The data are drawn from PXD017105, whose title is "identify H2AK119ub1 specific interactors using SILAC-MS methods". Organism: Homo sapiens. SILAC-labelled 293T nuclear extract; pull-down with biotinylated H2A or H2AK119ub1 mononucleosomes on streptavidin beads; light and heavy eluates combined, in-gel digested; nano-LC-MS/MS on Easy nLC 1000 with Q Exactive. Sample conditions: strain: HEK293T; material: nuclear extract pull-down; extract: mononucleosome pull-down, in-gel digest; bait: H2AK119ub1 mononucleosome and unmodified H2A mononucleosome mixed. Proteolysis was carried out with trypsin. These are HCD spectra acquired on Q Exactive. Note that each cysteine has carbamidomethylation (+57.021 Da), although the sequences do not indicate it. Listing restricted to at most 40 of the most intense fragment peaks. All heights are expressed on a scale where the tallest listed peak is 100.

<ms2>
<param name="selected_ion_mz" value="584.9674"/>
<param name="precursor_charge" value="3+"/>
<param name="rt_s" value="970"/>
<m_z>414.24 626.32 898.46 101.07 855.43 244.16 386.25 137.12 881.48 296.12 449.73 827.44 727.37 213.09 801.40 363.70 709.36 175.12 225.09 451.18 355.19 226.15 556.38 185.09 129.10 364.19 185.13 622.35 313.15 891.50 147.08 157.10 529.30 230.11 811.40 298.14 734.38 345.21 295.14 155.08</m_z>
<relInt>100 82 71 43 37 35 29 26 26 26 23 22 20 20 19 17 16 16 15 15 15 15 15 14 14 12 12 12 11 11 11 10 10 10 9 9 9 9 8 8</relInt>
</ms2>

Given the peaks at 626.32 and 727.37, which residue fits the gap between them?
They sit 101.05 apart, and that matches threonine (T) (residue mass 101.05).

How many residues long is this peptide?
Number of residues: 17.

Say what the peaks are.
m/z 244.16: y2 +PK
m/z 345.21: y3 +T
m/z 529.30: y5 +PS
m/z 801.40: y8 +SQG
m/z 898.46: y9 +P
m/z 449.73: y9²⁺
m/z 414.24: b4
m/z 626.32: b6 +PD
m/z 727.37: b7 +T
m/z 855.43: b8 +Q
m/z 129.10: y1-H2O
m/z 226.15: y2-H2O
m/z 709.36: b7-H2O
m/z 355.19: b7-H2O²⁺
m/z 386.25: a4
m/z 827.44: a8
m/z 155.08: GP internal
m/z 157.10: PS-CO internal
m/z 185.09: PS internal
m/z 213.09: PD internal
m/z 230.11: TQ internal
m/z 295.14: QPS-H2O internal
m/z 313.15: QPS internal
m/z 101.07: immonium Q

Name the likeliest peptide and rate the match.
#1 RGSLPDTQPSQGPSTPK | 99%

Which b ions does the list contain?
b4, b6, b7 and b8.